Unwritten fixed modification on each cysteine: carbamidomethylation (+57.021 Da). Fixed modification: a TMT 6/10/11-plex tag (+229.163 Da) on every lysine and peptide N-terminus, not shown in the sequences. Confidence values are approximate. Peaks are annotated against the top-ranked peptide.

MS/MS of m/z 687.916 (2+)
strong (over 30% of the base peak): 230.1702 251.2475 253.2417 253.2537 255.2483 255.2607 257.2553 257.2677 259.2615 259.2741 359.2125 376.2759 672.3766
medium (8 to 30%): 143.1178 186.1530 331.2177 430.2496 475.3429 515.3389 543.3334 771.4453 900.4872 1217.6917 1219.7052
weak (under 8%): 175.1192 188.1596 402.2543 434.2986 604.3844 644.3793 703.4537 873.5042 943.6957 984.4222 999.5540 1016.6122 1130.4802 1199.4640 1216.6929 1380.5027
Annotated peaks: y_1 +K (376.2759), y_2 +V (475.3429), y_3 +E (604.3844), y_4 +V (703.4537), y_7 +ALE (1016.6122), b_1 +E (359.2125), b_2 +A (430.2496), b_3 +L (543.3334), b_4 +E (672.3766), b_5 +V (771.4453), b_6 +E (900.4872), b_7 +V (999.5540), a_1 (331.2177), a_2 (402.2543), a_3 (515.3389), a_4 (644.3793), cleaved tag (230.1702)
Putative peptide: EALEVEVK
P(correct): 0.99
Other contenders: none close
Mods: only the fixed ones
Intensity explained: 32%
Cleavages seen: 7 of 7
Protein: Uncharacterized protein (MGAL_10B058600, A0A8B6F3H4)
Protein positions: 692-699
Taxon: Mytilus galloprovincialis
Neutral mass: 1373.817 Da

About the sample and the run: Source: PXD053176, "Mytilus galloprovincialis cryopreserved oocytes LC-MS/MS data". The sample is from Mytilus galloprovincialis. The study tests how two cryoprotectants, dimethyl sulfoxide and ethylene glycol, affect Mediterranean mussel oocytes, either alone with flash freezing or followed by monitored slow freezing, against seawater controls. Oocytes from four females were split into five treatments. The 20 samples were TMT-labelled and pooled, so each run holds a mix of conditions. Sample details: material: oocytes; multiplexed conditions: seawater control, DMSO 1.5 M, ethylene glycol 1.5 M, each cryoprotectant with flash freezing or monitored slow freezing; fraction: 2. enzyme=trypsin. Measured on LTQ Orbitrap Elite.